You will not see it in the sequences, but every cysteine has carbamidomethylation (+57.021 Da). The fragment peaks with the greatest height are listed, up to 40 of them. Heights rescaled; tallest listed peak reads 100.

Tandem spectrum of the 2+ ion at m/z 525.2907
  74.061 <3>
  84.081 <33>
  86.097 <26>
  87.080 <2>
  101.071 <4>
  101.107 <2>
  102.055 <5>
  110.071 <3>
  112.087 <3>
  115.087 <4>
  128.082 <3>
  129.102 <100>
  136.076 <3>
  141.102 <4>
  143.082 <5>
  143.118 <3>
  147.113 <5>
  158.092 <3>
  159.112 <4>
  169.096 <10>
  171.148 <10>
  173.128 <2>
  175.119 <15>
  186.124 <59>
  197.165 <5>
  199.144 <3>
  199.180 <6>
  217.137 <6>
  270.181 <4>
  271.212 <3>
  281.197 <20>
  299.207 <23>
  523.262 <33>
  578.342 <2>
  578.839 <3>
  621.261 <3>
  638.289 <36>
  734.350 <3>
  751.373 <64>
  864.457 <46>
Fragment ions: y1 +R = 175.119; y4 +YNA = 523.262; y5 +D = 638.289; y6 +I = 751.373; y7 +I = 864.457; b2 +GK = 186.124; b3 +I = 299.207; y1-NH3 = 158.092; y5-NH3 = 621.261; y6-NH3 = 734.350; b2-NH3 = 169.096; b3-H2O = 281.197; a3 = 271.212; K-NH3 immonium = 84.081; L/I immonium = 86.097; K immonium = 101.107; R-NH3 immonium = 112.087; Y immonium = 136.076
Possible sequences:
- GKIIDYNAR	99%
PTMs: none
Chemical formula: C46H76N14O14
Theoretical neutral mass: 1048.5665 Da
Precursor error: +0.3 ppm
Backbone bonds with an ion: 5 of 8
From protein: 4-hydroxy-3-methylbut-2-enyl diphosphate reductase (ispH, E6MGB2)
Organism: Pseudoramibacter alactolyticus
Precursor neutral mass: 1048.567 Da
Residues the ladder does not order: G1-K2, Y6-A8

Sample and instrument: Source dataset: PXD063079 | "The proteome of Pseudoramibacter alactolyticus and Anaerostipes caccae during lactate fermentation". Species in the dataset: Anaerostipes caccae and Pseudoramibacter alactolyticus. Sample details: material: cells; time: mid-exponential phase. The proteins underwent trypsin digestion. MS2 spectra: HCD, acquired on Q Exactive.